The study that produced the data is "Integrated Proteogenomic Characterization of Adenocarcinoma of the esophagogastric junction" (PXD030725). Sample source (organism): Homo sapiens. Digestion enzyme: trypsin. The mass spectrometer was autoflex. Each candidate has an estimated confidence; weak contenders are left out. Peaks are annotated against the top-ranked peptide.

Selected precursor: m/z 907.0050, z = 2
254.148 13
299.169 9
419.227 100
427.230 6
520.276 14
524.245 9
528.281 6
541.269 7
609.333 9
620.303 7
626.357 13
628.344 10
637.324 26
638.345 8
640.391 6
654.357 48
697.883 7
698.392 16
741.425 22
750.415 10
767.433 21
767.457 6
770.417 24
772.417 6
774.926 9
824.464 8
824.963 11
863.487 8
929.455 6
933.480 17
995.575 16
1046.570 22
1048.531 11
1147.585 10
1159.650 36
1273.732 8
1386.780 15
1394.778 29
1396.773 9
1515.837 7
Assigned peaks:
419.23  y4
654.36  b6
1159.65  y10
1394.78  b12
637.32  b6-NH3
770.42  y7
1046.57  y9
767.43  b7
933.48  y8
1386.78  y12
520.28  y5
254.15  int. PGV
626.36  a6
824.96  b15(2+) 13C
750.42  b7-NH3
524.25  b5-NH3
299.17  b3
774.93  b14(2+)
824.46  b15(2+)
863.49  b8-NH3
541.27  b5
697.88  b12(2+)
427.23  b4
Rank 1: NALQNIILYHLTPGVF
Conf.: near certain
Elemental formula: C86H133N21O22 | Intensity explained: 74% | Protein's organism: Homo sapiens | Precursor neutral mass: 1811.995 Da